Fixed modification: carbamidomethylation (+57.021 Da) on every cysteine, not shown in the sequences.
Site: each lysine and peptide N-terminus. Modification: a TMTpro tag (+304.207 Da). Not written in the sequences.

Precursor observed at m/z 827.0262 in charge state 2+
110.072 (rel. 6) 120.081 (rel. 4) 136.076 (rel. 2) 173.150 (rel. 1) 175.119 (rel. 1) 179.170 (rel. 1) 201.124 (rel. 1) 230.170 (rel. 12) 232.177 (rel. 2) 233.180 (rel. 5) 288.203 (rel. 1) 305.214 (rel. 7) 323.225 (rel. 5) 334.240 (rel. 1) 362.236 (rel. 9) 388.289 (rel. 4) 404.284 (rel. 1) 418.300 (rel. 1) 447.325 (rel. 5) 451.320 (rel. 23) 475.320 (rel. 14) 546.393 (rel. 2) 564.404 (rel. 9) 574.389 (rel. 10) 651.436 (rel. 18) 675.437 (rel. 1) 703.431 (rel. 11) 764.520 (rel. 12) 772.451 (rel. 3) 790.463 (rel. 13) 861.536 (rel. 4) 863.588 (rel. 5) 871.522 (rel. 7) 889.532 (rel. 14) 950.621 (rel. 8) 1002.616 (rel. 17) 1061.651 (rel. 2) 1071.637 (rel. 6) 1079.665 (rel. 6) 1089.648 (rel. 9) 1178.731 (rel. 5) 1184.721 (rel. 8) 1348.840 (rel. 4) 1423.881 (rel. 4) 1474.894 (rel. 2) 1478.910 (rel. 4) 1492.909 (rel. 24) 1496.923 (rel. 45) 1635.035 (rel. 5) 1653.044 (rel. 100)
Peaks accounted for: 201.124 (int LS) | 305.214 (cleaved tag) | 334.240 (a1+) | 362.236 (b1+) | 447.325 (a2+) | 451.320 (y1+) | 475.320 (b2+) | 546.393 (a3+) | 564.404 (y2+) | 574.389 (b3+) | 651.436 (y3+) | 675.437 (a4+) | 703.431 (b4+) | 764.520 (y4+) | 772.451 (b5-H2O+) | 790.463 (b5+) | 861.536 (a6+) | 863.588 (y5+) | 871.522 (b6-H2O+) | 889.532 (b6+) | 950.621 (y6+) | 1002.616 (b7+) | 1061.651 (y7-H2O+) | 1071.637 (b8-H2O+) | 1079.665 (y7+) | 1089.648 (b8+) | 1178.731 (y8+) | 1184.721 (b9-H2O+) | 1653.044 (precursor+)
Potential peptides:
1) GIVESVLSLK (99%)
PTMs: only the fixed ones; Elemental formula: C63[13C]14H135N13[15N]4O21; Mass error: +0.5 ppm; From protein: DALR anticodon-binding domain-containing protein 3 (DALRD3, A0A9F5IVC3); Protein positions: 4-13; Order taken from the database: none

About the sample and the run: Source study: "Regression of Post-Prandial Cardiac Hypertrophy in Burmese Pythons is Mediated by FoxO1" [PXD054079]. The specimen is from Python bivittatus. Digestion was done with trypsin. Measurements were performed with Q Exactive HF-X as the instrument. Processing: isotope clusters collapsed and converted to charge 1; other peaks left as measured.